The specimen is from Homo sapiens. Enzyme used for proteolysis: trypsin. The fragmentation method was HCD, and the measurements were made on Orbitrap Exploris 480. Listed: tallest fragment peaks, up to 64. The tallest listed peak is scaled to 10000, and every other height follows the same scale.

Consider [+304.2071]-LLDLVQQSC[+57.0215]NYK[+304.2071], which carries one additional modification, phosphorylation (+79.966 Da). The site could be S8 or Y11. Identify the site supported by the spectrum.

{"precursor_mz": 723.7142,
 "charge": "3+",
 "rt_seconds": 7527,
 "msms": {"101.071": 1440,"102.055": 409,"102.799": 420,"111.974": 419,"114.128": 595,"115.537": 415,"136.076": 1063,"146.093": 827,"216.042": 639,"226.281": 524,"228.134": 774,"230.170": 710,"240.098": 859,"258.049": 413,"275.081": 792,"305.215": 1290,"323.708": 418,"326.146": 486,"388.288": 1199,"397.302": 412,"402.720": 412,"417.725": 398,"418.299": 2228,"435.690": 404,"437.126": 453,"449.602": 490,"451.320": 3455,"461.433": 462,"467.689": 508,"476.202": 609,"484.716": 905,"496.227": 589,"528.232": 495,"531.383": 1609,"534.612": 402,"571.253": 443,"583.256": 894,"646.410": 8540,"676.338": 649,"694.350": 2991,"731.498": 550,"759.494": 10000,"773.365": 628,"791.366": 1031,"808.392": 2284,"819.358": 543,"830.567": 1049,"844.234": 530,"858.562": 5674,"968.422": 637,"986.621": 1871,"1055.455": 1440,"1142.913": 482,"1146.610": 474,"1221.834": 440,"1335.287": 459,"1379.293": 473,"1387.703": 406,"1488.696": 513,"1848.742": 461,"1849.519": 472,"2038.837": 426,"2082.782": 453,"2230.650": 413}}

Site = Y11; peptide = [+304.2071]-LLDLVQQSC[+57.0215]NY[+79.9663]K[+304.2071]. When tested against y4++ at 484.716, y2 at 694.350 and y3 at 808.392, the placement at Y11 holds and the placement at S8 does not.

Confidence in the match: confident
Peak identities: 101.071 imm Q, 136.076 imm Y, 216.042 imm Y(ph), 228.134 int(VQ), 275.081 int(C[+57.0215]N), 305.215 intact tag, 418.299 b1, 451.320 y1, 476.202 y4-NH3++, 484.716 y4++, 528.232 y5++, 531.383 b2, 583.256 y6-H2O++, 646.410 b3, 676.338 y2-H2O, 694.350 y2, 731.498 a4, 759.494 b4, 791.366 y3-NH3, 808.392 y3, 830.567 a5, 858.562 b5, 968.422 y4, 986.621 b6, 1055.455 y5